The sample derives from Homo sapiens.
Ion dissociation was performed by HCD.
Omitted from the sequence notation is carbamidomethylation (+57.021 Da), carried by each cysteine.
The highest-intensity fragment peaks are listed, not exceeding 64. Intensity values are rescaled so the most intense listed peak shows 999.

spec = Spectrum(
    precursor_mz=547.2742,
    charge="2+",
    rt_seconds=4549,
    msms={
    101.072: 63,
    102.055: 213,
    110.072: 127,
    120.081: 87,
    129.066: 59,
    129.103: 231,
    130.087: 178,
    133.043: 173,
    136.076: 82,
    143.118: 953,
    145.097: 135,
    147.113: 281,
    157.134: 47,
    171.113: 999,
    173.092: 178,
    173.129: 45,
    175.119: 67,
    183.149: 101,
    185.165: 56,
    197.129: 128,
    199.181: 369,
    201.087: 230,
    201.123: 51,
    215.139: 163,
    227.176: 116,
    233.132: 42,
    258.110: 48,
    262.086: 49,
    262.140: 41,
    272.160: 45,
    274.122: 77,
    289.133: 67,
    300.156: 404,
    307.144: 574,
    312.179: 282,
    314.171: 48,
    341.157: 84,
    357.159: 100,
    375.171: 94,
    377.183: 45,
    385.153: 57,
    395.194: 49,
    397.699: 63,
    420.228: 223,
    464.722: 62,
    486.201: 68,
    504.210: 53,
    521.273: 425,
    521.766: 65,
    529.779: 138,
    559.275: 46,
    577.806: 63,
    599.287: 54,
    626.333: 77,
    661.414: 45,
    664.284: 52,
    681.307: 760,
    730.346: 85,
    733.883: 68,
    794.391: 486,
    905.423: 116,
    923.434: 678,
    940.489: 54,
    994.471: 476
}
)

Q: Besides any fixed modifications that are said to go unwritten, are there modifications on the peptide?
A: No modification to report.

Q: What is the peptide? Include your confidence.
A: VAEICTLCK
Probability: 99%

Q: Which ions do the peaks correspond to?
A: 102.055 -> imm E, 129.103 -> y1-H2O+, 130.087 -> y1-NH3+, 133.043 -> imm C(cam), 143.118 -> a2+, 147.113 -> y1+, 171.113 -> b2+, 173.092 -> int. AE-CO, 197.129 -> int. TL-H2O, 201.087 -> int. AE, 215.139 -> int. TL, 262.086 -> int. CT, 272.160 -> a3+, 274.122 -> int. IC, 289.133 -> y2-H2O+, 300.156 -> b3+, 307.144 -> y2+, 314.171 -> int. AEI, 341.157 -> y5++, 357.159 -> int. ICT-H2O, 375.171 -> int. ICT, 397.699 -> y6++, 420.228 -> y3+, 504.210 -> int. EICT, 521.273 -> y4+, 664.284 -> y5-NH3+, 681.307 -> y5+, 794.391 -> y6+, 905.423 -> y7-H2O+, 923.434 -> y7+, 994.471 -> y8+

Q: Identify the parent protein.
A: Aflatoxin B1 aldehyde reductase member 2 (AKR7A2, O43488), residues 178 to 186 (other genes whose proteins hold it: 2).

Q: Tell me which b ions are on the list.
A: b2 and b3.